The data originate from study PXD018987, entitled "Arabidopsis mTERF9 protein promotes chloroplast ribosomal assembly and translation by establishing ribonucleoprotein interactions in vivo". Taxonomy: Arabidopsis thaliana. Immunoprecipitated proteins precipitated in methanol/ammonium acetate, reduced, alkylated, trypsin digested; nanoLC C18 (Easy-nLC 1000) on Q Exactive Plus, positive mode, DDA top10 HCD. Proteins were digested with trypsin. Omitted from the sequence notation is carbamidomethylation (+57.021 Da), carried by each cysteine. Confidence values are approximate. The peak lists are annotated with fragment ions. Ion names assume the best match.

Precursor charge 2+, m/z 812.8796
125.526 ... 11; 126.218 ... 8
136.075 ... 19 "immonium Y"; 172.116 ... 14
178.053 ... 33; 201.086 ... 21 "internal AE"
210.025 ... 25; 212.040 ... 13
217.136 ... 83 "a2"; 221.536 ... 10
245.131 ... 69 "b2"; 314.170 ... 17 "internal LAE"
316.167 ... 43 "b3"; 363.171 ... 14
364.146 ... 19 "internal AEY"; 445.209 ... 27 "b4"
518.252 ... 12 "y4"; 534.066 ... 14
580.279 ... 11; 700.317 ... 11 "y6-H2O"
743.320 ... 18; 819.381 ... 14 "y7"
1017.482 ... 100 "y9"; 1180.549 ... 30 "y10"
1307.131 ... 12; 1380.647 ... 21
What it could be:
1. MLAEYPTTAEQDQK: highly likely, 90%
Modifications: none; Elemental formula: C69H109N17O26S; Mass error: -0.2 ppm; Bonds covered: 6 of 13